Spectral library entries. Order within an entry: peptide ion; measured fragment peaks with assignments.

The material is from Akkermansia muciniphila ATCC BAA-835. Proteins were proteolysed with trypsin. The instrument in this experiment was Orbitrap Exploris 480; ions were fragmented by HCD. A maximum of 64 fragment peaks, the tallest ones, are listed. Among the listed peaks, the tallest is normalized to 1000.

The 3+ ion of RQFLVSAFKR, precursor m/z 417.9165
<peaks>
110.071, 67
120.081, 207 [imm. F]
129.102, 130
130.087, 18
131.081, 82 [internal-SA-CO]
147.113, 19
157.109, 19 [y1-H2O]
157.134, 98
158.093, 15 [y1-NH3]
159.077, 38 [internal-SA]
175.119, 177 [y1]
185.130, 21
202.624, 46
216.622, 18 [b3++]
225.645, 43 [y3++]
251.151, 14
259.166, 37
261.163, 81 [y4++]
273.164, 41 [b4++]
276.172, 24 [internal-FK]
285.167, 169 [b2]
286.186, 21 [y2-NH3]
303.213, 82 [y2]
304.679, 161 [y5++]
322.189, 19
354.214, 23 [y6++]
369.733, 28
370.242, 22
404.241, 98 [a3]
411.915, 26 [precursor-H2O+++]
432.235, 718 [b3]
435.269, 17
441.762, 33
450.283, 276 [y3]
468.184, 16
499.276, 41
502.333, 54
504.294, 17 [y4-NH3]
504.774, 16
505.286, 14
517.325, 230 [a4]
521.320, 269 [y4]
528.293, 20 [b4-NH3]
534.794, 89
539.285, 17
545.319, 796 [b4]
563.330, 25
575.285, 16
590.341, 44 [y5-H2O]
591.328, 65 [y5-NH3]
601.403, 56
602.415, 20
608.351, 1000 [y5]
616.394, 92 [a5]
644.388, 185 [b5]
678.357, 64
690.402, 16
707.420, 253 [y6]
713.412, 44 [b6-H2O]
731.417, 51 [b6]
738.459, 17
774.461, 20 [a7]
802.457, 24 [b7]
803.471, 14 [y7-NH3]
</peaks>
Reliability: firm

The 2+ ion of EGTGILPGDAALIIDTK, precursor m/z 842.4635
<peaks>
101.071, 37
102.055, 30 [a1]
110.071, 54
120.081, 97
123.740, 27
129.102, 178 [y1-H2O]
136.076, 59
143.118, 37 [internal-GI-CO]
171.113, 28 [internal-GI]
175.119, 35
185.129, 40 [internal-AL]
199.181, 37
243.133, 27
248.161, 49 [y2]
270.108, 49 [b3-H2O]
272.163, 40 [internal-TGI]
298.213, 29 [internal-ALI]
301.186, 32
309.119, 33
327.130, 144 [b4-H2O]
329.182, 40 [internal-GTGI]
345.140, 69 [b4]
363.189, 38 [y3]
412.223, 201
413.202, 69
430.230, 173 [a5]
440.214, 187 [b5-H2O]
458.224, 145 [b5]
476.272, 72 [y4]
497.273, 37
509.273, 30
525.265, 124 [internal-PGDAAL]
526.283, 54
543.314, 110 [a6]
553.298, 107 [b6-H2O]
557.313, 75 [y11++]
571.304, 52 [b6]
589.356, 70 [y5]
610.359, 36
613.855, 44 [y12++]
626.402, 34
638.351, 160
702.445, 34 [y6]
751.438, 104
752.413, 54
752.735, 35
773.482, 29 [y7]
779.917, 54
824.444, 32
833.453, 33 [precursor-H2O++]
833.770, 29
844.517, 50 [y8]
866.462, 107
956.554, 33
963.498, 39
979.546, 30
1016.560, 74 [y10]
1027.589, 38
1062.562, 27
1095.606, 54 [y11-H2O]
1113.616, 1000 [y11]
1128.107, 34
1226.699, 242 [y12]
1250.652, 32
</peaks>
Reliability: firm

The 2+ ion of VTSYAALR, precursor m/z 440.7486
<peaks>
110.072, 39
120.081, 89
128.107, 89
129.102, 173
130.086, 113
136.076, 106 [imm. Y]
141.103, 47
147.113, 231
153.102, 32
158.094, 29 [y1-NH3]
159.076, 27
171.113, 133
173.128, 178 [a2]
175.119, 106 [y1]
183.112, 38 [b2-H2O]
199.108, 135
201.124, 84 [b2]
223.109, 41
227.103, 79
251.143, 162
259.092, 32
260.197, 57
270.145, 34 [b3-H2O]
333.188, 104
356.144, 112
359.240, 63 [y3]
373.203, 71
379.191, 34
379.693, 41
380.697, 47
389.703, 1000
404.154, 27
404.225, 229
422.155, 47
423.260, 72
430.278, 166 [y4]
431.221, 39
457.195, 38
491.214, 42
491.748, 28
500.249, 77
500.754, 117
501.277, 191
503.289, 26
519.210, 116
535.775, 57
536.268, 68
552.301, 143
570.283, 43
570.786, 104
579.286, 63
579.788, 101
593.342, 147 [y5]
604.298, 65
620.258, 28
632.298, 40
663.340, 80
680.372, 637 [y6]
681.350, 463
745.401, 32
778.400, 352
780.395, 29
781.420, 265 [y7]
791.412, 37
</peaks>
Reliability: firm

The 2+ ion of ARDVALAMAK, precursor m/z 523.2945
<peaks>
104.053, 311 [imm. M]
129.102, 488 [y1-H2O]
130.086, 231 [y1-NH3]
147.113, 417 [y1]
175.119, 34
199.180, 32
200.140, 102 [y2-H2O]
201.123, 182 [y2-NH3]
203.084, 24 [internal-AM]
211.119, 52 [b2-NH3]
218.150, 376 [y2]
228.147, 31 [b2]
229.118, 47
232.141, 87
246.155, 27
288.204, 22
312.155, 29
313.685, 34 [b6++]
323.189, 22
326.145, 24 [b3-NH3]
330.168, 21
335.206, 41
343.172, 35 [b3]
349.194, 188 [y3]
349.702, 22
358.708, 23
409.230, 127
420.228, 84 [y4]
430.267, 26
430.767, 71
442.239, 23 [b4]
460.252, 35
465.779, 29
466.285, 41
505.778, 21
513.278, 115 [b5]
584.315, 48
588.348, 22
598.367, 75 [a6]
604.347, 30 [y6]
617.345, 61
618.347, 77
626.362, 292 [b6]
633.293, 25
645.368, 134
669.404, 168 [a7]
697.399, 1000 [b7]
703.420, 30 [y7]
716.406, 93
730.430, 37
731.433, 98
732.436, 110
758.367, 26
800.446, 333 [a8]
817.454, 147
819.400, 98
828.440, 682 [b8]
859.527, 27
860.534, 41
871.482, 293 [a9]
899.478, 388 [b9]
916.504, 42
917.490, 88
931.570, 26
</peaks>
Reliability: firm